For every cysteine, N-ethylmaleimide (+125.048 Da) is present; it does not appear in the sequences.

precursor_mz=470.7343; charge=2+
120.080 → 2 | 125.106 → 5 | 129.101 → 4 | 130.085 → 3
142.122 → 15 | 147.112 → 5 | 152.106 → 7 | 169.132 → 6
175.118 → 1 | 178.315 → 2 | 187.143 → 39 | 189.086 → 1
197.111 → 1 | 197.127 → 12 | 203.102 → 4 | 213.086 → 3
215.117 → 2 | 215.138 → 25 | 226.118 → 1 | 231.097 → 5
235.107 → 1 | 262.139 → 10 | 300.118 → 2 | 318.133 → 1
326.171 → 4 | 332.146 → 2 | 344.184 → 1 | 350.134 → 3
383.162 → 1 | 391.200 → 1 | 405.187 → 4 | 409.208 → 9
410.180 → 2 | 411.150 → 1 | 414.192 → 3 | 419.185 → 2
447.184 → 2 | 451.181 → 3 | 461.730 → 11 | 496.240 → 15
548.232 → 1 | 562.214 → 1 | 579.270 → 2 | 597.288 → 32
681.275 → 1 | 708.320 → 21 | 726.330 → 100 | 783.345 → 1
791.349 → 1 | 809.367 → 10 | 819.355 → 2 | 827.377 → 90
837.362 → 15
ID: LTETSFDK (99%)
Modifications: none; Elemental formula: C41H65N9O16; Calculated monoisotopic mass: 939.4549 Da; Mass error: -0.9 ppm; Backbone bonds with an ion: 7 of 7; Precursor neutral mass: 939.454 Da; Order not shown by the fragments: none
Fragment ions:
120.080 → 2 [imm. F] | 125.106 → 5 [unassigned] | 129.101 → 4 [y(1)-H2O] | 130.085 → 3 [y(1)-NH3]
142.122 → 15 [unassigned] | 147.112 → 5 [y(1)] | 152.106 → 7 [unassigned] | 169.132 → 6 [unassigned]
175.118 → 1 [unassigned] | 178.315 → 2 [unassigned] | 187.143 → 39 [a(2)] | 189.086 → 1 [internal TS]
197.111 → 1 [unassigned] | 197.127 → 12 [b(2)-H2O] | 203.102 → 4 [internal TE-CO] | 213.086 → 3 [internal TE-H2O]
215.117 → 2 [unassigned] | 215.138 → 25 [b(2)] | 226.118 → 1 [unassigned] | 231.097 → 5 [internal TE]
235.107 → 1 [internal SF] | 262.139 → 10 [y(2)] | 300.118 → 2 [unassigned] | 318.133 → 1 [unassigned]
326.171 → 4 [b(3)-H2O] | 332.146 → 2 [internal TET] | 344.184 → 1 [b(3)] | 350.134 → 3 [internal SFD]
383.162 → 1 [unassigned] | 391.200 → 1 [y(3)-H2O] | 405.187 → 4 [y(7)-H2O²⁺] | 409.208 → 9 [y(3)]
410.180 → 2 [unassigned] | 411.150 → 1 [unassigned] | 414.192 → 3 [y(7)²⁺] | 419.185 → 2 [unassigned]
447.184 → 2 [unassigned] | 451.181 → 3 [internal TSFD] | 461.730 → 11 [precursor-H2O²⁺] | 496.240 → 15 [y(4)]
548.232 → 1 [unassigned] | 562.214 → 1 [unassigned] | 579.270 → 2 [unassigned] | 597.288 → 32 [y(5)]
681.275 → 1 [unassigned] | 708.320 → 21 [y(6)-H2O] | 726.330 → 100 [y(6)] | 783.345 → 1 [unassigned]
791.349 → 1 [unassigned] | 809.367 → 10 [y(7)-H2O] | 819.355 → 2 [unassigned] | 827.377 → 90 [y(7)]
837.362 → 15 [unassigned]

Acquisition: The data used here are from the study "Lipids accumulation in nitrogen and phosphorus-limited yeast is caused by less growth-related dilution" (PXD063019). Species in the dataset: Yarrowia lipolytica and Rhodotorula toruloides. Experimental condition: strain: IFO0880; material: cells; method: label-free data-dependent acquisition, Orbitrap Fusion Lumos. Proteolysis was carried out with trypsin. The peptide ions were fragmented by HCD.